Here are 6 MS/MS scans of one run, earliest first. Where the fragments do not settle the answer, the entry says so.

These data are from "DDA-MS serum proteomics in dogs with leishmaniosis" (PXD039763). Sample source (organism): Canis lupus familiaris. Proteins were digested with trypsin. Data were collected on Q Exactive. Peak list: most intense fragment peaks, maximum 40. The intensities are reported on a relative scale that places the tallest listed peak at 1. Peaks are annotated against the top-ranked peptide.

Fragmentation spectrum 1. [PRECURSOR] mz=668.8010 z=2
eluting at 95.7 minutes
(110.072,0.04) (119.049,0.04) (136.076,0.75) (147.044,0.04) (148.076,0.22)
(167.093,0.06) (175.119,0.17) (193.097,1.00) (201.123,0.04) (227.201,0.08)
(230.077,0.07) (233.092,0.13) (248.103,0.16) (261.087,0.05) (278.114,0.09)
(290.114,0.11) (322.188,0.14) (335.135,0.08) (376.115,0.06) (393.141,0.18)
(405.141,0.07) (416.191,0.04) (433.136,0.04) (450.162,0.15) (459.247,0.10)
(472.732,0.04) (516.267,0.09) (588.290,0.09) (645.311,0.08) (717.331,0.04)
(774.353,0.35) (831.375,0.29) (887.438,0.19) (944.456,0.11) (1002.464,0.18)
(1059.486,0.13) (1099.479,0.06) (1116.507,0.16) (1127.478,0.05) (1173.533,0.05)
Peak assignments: Imm-H (110.072), Imm-Y (136.076), y1 (175.119), internal ND (230.077), b2-NH3 (261.087), b2 (278.114), y2 (322.188), b3-NH3 (376.115), b3 (393.141), y6++ (416.191), y7++ (472.732), y3 (516.267), y4 (645.311), y5 (774.353), y6 (831.375), y7 (944.456), y8 (1059.486), y9 (1173.533)
Peptide matches:
1. YNDLGEEH(+57.02)FR (35%)
2. YNDLGEE(+57.02)HFR (10%)
3. YNDLGE(+57.02)EHFR (10%)
4. (+57.02)-YNDLGEEHFR (5%)

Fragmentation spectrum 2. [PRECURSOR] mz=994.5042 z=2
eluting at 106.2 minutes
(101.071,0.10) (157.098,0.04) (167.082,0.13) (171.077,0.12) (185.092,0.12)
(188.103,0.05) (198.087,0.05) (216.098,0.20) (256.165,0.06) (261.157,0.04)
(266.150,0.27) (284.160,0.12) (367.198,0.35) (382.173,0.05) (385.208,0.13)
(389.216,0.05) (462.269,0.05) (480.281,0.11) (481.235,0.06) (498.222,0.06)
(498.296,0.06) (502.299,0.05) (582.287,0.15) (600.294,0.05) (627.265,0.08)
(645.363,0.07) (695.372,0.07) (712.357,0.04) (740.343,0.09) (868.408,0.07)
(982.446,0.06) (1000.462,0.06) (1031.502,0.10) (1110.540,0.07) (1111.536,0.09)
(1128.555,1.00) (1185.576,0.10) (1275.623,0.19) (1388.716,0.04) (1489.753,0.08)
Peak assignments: a1 (101.071), internal SP-CO (157.098), internal SP-H2O (167.082), internal SP (185.092), a2 (188.103), b2-H2O (198.087), b2 (216.098), y2 (261.157), internal PSV-H2O (266.150), internal PSV (284.160), b4-H2O (382.173), internal PSVT (385.208), y4 (389.216), internal PPSSE (498.222), internal PSVTL (498.296), y5 (502.299), b6-H2O (582.287), b6 (600.294), internal PPSSEE (627.265), internal PSVTLF (645.363), b7-H2O (695.372), y10 (1031.502), y11-H2O (1110.540), y11-NH3 (1111.536), y11 (1128.555), y12 (1275.623), y13 (1388.716), y14 (1489.753)
Peptide matches:
1. (+57.02)-ASPSVTLFPPSSEELGANK (70%)

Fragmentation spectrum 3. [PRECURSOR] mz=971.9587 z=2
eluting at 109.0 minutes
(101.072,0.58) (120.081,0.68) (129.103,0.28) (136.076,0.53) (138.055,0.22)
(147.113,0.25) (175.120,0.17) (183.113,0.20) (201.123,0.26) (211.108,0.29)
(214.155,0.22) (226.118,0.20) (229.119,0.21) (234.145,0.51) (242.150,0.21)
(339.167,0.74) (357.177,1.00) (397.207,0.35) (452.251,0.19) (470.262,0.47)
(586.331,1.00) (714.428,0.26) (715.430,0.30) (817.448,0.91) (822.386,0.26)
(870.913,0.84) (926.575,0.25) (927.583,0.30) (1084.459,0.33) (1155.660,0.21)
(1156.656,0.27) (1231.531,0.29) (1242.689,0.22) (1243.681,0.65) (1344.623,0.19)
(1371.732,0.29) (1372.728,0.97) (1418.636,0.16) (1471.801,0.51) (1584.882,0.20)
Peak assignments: Imm-Q (101.072), Imm-F (120.081), y1-H2O (129.103), Imm-Y (136.076), y1 (147.113), y2 (234.145), internal QLD(-18.01) (339.167), b4 (397.207), y14++ (822.386), y15++ (870.913), y12 (1418.636)
Peptide matches:
1. TTPPQLD(-18.01)EDGSYFLYSK (15%)
2. TTPPQLDED(-18.01)GSYFLYSK (15%)

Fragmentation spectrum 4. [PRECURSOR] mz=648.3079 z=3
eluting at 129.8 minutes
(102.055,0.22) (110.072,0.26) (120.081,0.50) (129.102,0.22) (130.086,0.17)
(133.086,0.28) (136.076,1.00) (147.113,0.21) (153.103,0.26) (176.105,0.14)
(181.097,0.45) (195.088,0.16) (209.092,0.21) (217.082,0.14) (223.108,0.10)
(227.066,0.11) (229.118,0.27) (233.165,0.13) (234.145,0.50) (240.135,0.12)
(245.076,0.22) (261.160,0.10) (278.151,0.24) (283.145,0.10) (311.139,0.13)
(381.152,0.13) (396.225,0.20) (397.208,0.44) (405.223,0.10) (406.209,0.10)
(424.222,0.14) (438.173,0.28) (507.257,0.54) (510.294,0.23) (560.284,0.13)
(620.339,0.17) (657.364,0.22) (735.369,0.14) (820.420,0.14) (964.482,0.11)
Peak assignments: Imm-E (102.055), Imm-F (120.081), y1-H2O (129.102), y1-NH3 (130.086), Imm-Y (136.076), y1 (147.113), internal T(-18.01)P-CO (153.103), internal T(-18.01)P (181.097), internal DE-CO (217.082), internal DE-H2O (227.066), internal LD (229.118), internal FL-CO (233.165), y2 (234.145), internal DE (245.076), internal FL (261.160), internal T(-18.01)PP (278.151), internal YF-CO (283.145), internal YF (311.139), y3 (397.208), internal T(-18.01)PPQ (406.209), internal YFL (424.222), b5 (507.257), y4 (510.294), b6 (620.339), y5 (657.364), b7 (735.369), y6 (820.420), y8 (964.482)
Peptide matches:
1. TT(-18.01)PPQLDEDGSYFLYSK (40%)
2. T(-18.01)TPPQLDEDGSYFLYSK (25%)
3. TTPPQLD(-18.01)EDGSYFLYSK (20%)
4. TTPPQLDED(-18.01)GSYFLYSK (5%)

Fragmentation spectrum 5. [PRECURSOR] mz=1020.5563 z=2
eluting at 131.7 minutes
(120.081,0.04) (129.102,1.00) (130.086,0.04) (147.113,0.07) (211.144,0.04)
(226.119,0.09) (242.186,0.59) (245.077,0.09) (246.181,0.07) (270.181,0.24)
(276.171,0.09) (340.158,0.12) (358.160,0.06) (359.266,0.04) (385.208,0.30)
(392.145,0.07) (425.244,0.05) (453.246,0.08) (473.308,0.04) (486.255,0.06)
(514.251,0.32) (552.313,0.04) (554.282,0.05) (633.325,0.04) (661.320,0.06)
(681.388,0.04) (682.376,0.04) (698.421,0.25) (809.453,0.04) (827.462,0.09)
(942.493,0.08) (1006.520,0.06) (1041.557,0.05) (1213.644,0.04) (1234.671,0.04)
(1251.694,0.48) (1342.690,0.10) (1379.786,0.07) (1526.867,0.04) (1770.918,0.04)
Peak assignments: Imm-F (120.081), a1 (129.102), y1-NH3 (130.086), y1 (147.113), internal PL (211.144), internal PQ (226.119), a2 (242.186), internal DE (245.077), y2 (246.181), b2 (270.181), internal FK (276.171), internal LDE (358.160), y3 (359.266), b3 (385.208), internal DEF (392.145), internal PQNL (453.246), y4 (473.308), a4 (486.255), b4 (514.251), internal PQNLV (552.313), internal PLVDE (554.282), a5 (633.325), b5 (661.320), y6-NH3 (681.388), y6 (698.421), y7-H2O (809.453), y7 (827.462), y8 (942.493), y9 (1041.557), b10 (1213.644), y11-NH3 (1234.671), y11 (1251.694), b11 (1342.690), y12 (1379.786), y13 (1526.867), y15 (1770.918)
Peptide matches:
1. (+57.02)-VLDEFKPLVDEPQNLVK (75%)

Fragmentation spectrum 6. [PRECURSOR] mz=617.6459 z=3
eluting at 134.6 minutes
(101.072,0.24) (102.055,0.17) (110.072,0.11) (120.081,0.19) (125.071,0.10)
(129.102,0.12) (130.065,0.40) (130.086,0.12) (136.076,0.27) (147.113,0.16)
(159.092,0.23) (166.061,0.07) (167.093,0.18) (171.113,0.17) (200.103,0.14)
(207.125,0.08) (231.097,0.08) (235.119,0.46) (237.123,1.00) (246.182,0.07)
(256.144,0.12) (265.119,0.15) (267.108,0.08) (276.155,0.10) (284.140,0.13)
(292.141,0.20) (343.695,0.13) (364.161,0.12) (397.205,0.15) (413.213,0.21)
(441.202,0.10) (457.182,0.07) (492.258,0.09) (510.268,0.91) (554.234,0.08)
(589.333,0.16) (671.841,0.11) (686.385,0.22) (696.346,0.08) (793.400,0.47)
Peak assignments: Imm-Q (101.072), Imm-E (102.055), Imm-H (110.072), y1-H2O (129.102), y1-NH3 (130.086), y1 (147.113), Imm-W (159.092), b2 (171.113), y2 (276.155), internal PHE (364.161), y6++ (397.205), y3 (413.213), y4-H2O (492.258), y4 (510.268), y5 (696.346), y6 (793.400)
Peptide matches:
1. LGAQATWTEVPWPHEK at M+1 (90%)
Explained intensity: 43%; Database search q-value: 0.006; Source protein: Hemopexin (HPX, A0A8C0T7L3); Taxon: Canis lupus; Order not fixed by the main ion series: L1-G2, A3-V10